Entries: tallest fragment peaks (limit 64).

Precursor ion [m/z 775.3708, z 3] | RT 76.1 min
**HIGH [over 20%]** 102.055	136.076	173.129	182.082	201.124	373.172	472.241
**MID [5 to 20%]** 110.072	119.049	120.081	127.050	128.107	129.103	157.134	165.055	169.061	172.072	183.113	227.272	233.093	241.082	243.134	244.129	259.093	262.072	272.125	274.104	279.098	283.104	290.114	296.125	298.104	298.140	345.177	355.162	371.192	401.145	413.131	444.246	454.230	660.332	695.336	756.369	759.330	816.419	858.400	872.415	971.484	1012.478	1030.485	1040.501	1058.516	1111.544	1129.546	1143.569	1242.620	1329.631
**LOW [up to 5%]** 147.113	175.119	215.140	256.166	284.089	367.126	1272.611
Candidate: VTDGVVTDEIHYLSAIEEGNY
Confidence: 0.90
Could also be: none in contention
PTMs: none
Elemental formula: C102H154N24O38
Monoisotopic mass: 2323.0856 Da
Mass error: +2.1 ppm
Backbone bonds with an ion: 6 of 20
Observed mass: 2323.091 Da
Interpreted peaks: immonium E (102.06); immonium H (110.07); immonium Y (136.08); int(GN) (172.07); a2 (173.13); y1 (182.08); b2-H2O (183.11); b2 (201.12); int(EI-CO) (215.14); int(EE-H2O) (241.08); int(EI) (243.13); int(GVV) (256.17); int(EE) (259.09); int(DGV) (272.13); int(TDG) (274.10); y2-NH3 (279.10); y2 (296.13); b3-H2O (298.14); a4 (345.18); b4-H2O (355.16); int(DGVV) (371.19); b4 (373.17); a5 (444.25); b5-H2O (454.23); b5 (472.24); b14-H2O++ (756.37); b12 (1329.63)

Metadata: The digestion used trypsin. The technique used to fragment the peptides was HCD.